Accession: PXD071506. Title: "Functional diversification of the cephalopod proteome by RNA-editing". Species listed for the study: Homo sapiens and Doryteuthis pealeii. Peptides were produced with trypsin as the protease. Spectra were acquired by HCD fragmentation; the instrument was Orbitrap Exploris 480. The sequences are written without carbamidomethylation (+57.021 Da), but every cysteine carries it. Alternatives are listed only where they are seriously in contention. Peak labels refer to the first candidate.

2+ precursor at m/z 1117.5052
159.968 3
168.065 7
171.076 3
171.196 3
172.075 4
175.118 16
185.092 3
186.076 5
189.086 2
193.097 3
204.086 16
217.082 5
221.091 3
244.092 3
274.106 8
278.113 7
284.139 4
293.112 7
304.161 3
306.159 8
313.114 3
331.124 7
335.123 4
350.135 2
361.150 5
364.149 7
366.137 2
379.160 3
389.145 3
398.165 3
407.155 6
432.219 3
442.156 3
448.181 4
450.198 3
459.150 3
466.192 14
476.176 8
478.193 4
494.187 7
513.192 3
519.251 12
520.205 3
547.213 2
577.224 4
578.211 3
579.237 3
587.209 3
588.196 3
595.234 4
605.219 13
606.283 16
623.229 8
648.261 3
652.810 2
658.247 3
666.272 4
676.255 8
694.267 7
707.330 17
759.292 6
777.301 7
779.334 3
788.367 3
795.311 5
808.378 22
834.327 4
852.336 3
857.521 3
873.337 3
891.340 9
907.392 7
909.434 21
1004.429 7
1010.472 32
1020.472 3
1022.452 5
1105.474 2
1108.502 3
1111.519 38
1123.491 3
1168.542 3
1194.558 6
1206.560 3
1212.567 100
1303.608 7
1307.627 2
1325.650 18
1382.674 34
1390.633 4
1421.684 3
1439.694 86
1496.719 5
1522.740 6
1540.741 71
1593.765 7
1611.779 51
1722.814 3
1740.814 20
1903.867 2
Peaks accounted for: y1 +R (175.12), y2 +E (304.16), y3 +Q (432.22), y4 +S (519.25), y5 +S (606.28), y6 +T (707.33), y7 +T (808.38), y8 +T (909.43), y9 +T (1010.47), y10 +T (1111.52), y11 +T (1212.57), y12 +I (1325.65), y13 +G (1382.67), y14 +G (1439.69), y15 +T (1540.74), y16 +A (1611.78), y17 +E (1740.81), y18 +Y (1903.87), b2 +SE (217.08), b3 +G (274.11), b4 +G (331.12), b5 +Y (494.19), b6 +E (623.23), b7 +A (694.27), b8 +T (795.31), b9 +G (852.34), b12 +GIT (1123.49), y11-H2O (1194.56), y14-H2O (1421.68), y15-H2O (1522.74), y16-H2O (1593.77), y17-H2O (1722.81), b4-H2O (313.11), b5-H2O (476.18), b6-H2O (605.22), b7-H2O (676.26), b8-H2O (777.30), b9-H2O (834.33), b10-H2O (891.34), b11-H2O (1004.43), b12-H2O (1105.47), a2 (189.09), a5 (466.19), a6 (595.23), a7 (666.27), parent-H2O^2+ (1108.50), internal GY-CO (193.10), internal GY (221.09), internal EGG (244.09), internal GGY (278.11), internal YE (293.11), internal GYE (350.14), internal YEA (364.15), internal EGGY (407.16)
Proposed peptides:
  SEGGYEATGGITTTTTTSSQER, probability 0.99
PTMs: none
Precursor mass error: -1.1 ppm
Share of listed intensity explained: 81%
Bonds covered: 20 of 21
Source protein: 60 kDa neurofilament protein (Q01240)
Location: 476-497
Neutral mass: 2232.996 Da